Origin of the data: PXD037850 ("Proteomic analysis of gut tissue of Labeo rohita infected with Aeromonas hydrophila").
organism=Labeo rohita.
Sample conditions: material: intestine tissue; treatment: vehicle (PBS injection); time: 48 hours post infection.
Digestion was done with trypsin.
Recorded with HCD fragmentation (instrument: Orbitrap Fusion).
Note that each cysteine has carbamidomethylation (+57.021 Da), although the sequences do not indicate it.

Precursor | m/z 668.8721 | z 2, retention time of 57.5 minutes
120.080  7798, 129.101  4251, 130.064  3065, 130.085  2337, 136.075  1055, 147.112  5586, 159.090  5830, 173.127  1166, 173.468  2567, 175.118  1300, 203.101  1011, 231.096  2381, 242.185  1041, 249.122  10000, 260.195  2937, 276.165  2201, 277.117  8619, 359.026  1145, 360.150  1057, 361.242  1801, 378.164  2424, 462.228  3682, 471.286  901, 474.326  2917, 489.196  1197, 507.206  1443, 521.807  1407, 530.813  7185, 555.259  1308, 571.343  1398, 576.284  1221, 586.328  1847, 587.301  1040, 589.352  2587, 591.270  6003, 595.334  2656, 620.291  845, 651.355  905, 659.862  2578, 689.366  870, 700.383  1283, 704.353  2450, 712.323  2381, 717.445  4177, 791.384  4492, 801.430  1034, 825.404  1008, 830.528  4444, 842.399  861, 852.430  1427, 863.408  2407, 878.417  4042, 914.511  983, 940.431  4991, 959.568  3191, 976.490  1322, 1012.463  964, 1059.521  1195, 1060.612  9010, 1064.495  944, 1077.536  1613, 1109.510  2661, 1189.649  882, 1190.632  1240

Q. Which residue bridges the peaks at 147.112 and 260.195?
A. Measured gap 113.083 versus residue mass 113.084: a match to leucine or isoleucine (L/I).

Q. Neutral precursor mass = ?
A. 1335.730 Da. Working: subtract the proton mass 1.00728 from the m/z, then multiply by 2.

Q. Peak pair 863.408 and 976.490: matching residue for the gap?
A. The spacing of 113.082 matches leucine or isoleucine (L/I), whose residue mass is 113.084.

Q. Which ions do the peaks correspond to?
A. 147.112 -> y1+; 260.195 -> y2+; 361.242 -> y3+; 474.326 -> y4+; 589.352 -> y5+; 717.445 -> y6+; 830.528 -> y7+; 959.568 -> y8+; 1060.612 -> y9+; 530.813 -> y9++; 1189.649 -> y10+; 595.334 -> y10++; 277.117 -> b2+; 378.164 -> b3+; 507.206 -> b4+; 620.291 -> b5+; 863.408 -> b7+; 976.490 -> b8+; 1077.536 -> b9+; 1190.632 -> b10+; 129.101 -> y1-H2O+; 130.085 -> y1-NH3+; 242.185 -> y2-H2O+; 571.343 -> y5-H2O+; 471.286 -> y8-H2O++; 521.807 -> y9-H2O++; 586.328 -> y10-H2O++; 360.150 -> b3-H2O+; 489.196 -> b4-H2O+; 1059.521 -> b9-H2O+; 587.301 -> b10-NH3++; 249.122 -> a2+; 659.862 -> prec-H2O++; 203.101 -> int. ET-CO; 231.096 -> int. ET; 120.080 -> imm. F

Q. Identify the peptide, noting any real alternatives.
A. FETELKDITLK
Certainty: high, 99%
Looks chimeric with: KPENQDIDWSSIEGETR/3 at m/z 668.65, with 175.118 -> y1+; 276.165 -> y2+; 462.228 -> y4+; 591.270 -> y5+; 704.353 -> y6+; 712.323 -> b6+; 791.384 -> y7+; 825.404 -> b7+; 878.417 -> y8+; 940.431 -> b8+; 1064.495 -> y9+